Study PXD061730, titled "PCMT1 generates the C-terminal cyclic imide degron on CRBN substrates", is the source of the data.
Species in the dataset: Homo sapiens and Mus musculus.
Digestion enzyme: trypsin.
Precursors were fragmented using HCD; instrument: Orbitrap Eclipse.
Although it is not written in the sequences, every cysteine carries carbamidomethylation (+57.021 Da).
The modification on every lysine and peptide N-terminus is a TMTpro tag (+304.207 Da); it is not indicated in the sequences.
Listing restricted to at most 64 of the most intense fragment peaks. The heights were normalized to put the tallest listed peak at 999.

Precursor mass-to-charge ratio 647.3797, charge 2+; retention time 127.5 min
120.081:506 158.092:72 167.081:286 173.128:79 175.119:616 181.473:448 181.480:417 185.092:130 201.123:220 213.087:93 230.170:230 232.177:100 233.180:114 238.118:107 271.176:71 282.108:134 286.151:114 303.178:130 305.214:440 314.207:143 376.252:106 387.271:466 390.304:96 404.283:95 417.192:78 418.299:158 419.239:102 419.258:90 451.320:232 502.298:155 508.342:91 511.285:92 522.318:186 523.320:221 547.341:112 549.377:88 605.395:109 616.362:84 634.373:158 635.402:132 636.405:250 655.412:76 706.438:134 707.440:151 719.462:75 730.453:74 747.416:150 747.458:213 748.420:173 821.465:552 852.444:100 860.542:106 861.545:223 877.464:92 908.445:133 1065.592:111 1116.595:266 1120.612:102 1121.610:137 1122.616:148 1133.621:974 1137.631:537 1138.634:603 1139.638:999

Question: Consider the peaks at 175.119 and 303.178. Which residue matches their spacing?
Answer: Observed 128.059, residue mass 128.059, matched to glutamine (Q).

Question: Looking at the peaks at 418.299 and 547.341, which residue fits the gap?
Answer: The distance between the peaks is 129.042, which fits the residue mass of glutamate (E), 129.043.

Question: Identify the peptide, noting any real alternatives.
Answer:
  LESLLMQR	0.99

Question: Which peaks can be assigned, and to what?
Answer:
158.092 y1-NH3+
175.119 y1+
286.151 y2-NH3+
303.178 y2+
305.214 intact tag
390.304 a1+
417.192 y3-NH3+
418.299 b1+
547.341 b2+
616.362 b3-H2O+
634.373 b3+
719.462 a4+
747.416 y6+
747.458 b4+
860.542 b5+

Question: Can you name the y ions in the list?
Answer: y1, y2 and y6.